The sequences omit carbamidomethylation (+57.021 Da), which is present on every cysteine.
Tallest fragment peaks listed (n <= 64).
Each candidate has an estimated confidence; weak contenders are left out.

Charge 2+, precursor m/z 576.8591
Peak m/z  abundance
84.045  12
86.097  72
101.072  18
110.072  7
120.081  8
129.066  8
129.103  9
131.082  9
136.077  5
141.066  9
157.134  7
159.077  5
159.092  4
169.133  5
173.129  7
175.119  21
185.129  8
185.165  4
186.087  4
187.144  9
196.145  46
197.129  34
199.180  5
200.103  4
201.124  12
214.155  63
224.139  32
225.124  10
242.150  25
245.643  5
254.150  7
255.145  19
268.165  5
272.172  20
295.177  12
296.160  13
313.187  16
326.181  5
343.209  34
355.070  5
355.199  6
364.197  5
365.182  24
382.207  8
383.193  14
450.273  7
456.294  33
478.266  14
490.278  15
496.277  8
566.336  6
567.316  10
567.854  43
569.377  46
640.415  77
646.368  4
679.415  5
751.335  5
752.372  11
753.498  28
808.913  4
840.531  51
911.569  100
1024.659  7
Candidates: {"QLASLALLAPR": "99%"}
Mods: none
Molecular formula: C52H93N15O14
Precursor error: +0.9 ppm
Explained intensity: 76%
Source protein: Luciferase-like domain-containing protein (FRAAL0761, Q0RSM8)
Position in protein: 79-89
Observed mass: 1151.704 Da
Peaks accounted for: 911.569 [y9]; 640.415 [y6]; 86.097 [imm L/I]; 214.155 [a2]; 840.531 [y8]; 569.377 [y5]; 567.854 [parent-H2O(2+)]; 343.209 [y3]; 456.294 [y4]; 224.139 [b2-H2O]; 753.498 [y7]; 242.150 [b2]; 175.119 [y1]; 272.172 [y2]; 255.145 [y2-NH3]; 101.072 [a1]; 313.187 [b3]; 383.193 [b4-NH3]; 296.160 [b3-NH3]; 295.177 [b3-H2O]; 201.124 [internal SL]; 84.045 [imm Q-NH3]; 225.124 [b2-NH3]; 567.316 [b6-NH3]; 141.066 [internal AS-H2O]; 131.082 [internal AS-CO]; 382.207 [b4-H2O]; 185.129 [internal LA]; 496.277 [b5-NH3]; 157.134 [internal LA-CO]; 173.129 [internal SL-CO]; 1024.659 [y10]; 566.336 [b6-H2O]; 326.181 [y3-NH3]; 679.415 [b7-H2O]; 159.077 [internal AS]

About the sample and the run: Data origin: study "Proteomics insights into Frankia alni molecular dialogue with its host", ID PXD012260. In terms of species, the sample is from Frankia alni ACN14a. Sample details: strain: ACN14a. Peptides were generated by digestion with trypsin. Source instrument: Q Exactive.